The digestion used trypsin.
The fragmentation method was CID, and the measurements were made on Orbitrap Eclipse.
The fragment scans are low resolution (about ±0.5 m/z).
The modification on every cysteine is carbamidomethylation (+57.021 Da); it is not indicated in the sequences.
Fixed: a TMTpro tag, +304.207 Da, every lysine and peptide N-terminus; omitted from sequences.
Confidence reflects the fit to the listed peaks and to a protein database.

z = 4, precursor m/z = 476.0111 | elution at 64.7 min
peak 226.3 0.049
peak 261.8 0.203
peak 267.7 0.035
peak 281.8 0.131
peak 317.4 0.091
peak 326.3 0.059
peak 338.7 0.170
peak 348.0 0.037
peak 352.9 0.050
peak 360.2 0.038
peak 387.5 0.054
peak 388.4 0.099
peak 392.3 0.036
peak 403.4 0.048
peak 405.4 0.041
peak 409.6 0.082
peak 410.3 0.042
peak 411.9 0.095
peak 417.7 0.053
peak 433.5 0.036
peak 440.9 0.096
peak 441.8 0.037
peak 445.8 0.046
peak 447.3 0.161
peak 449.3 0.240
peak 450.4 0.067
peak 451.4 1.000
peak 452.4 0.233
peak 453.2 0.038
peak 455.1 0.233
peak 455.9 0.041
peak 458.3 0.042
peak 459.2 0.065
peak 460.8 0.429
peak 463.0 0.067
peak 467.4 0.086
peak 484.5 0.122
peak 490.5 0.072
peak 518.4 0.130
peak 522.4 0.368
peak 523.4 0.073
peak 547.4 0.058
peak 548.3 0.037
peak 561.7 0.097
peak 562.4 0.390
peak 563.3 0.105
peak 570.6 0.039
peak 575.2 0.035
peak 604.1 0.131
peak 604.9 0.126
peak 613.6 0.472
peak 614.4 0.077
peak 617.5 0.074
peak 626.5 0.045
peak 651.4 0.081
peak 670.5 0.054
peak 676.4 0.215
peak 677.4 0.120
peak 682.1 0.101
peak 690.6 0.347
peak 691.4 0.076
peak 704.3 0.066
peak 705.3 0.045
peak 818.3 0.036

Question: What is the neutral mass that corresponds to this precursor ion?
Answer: 1900.015 Da, the result of (m/z minus 1.00728) times 4.

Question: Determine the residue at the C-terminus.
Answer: K, lysine.

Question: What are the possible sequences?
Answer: SGINPFDSQEAK (prob. 0.99)

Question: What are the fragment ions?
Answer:
- 261.8: y2^2+
- 338.7: b4^2+
- 392.3: b1
- 449.3: b2
- 450.4: b2 isotope
- 451.4: y1
- 452.4: y1 isotope
- 460.8: b6^2+
- 518.4: b7^2+
- 522.4: y2
- 523.4: y2 isotope
- 561.7: b8^2+
- 562.4: b3
- 563.3: b3 isotope
- 613.6: y8^2+
- 651.4: y3
- 670.5: y9^2+
- 676.4: b4
- 677.4: b4 isotope
- 690.6: b10^2+

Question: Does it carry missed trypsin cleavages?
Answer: Count: 0.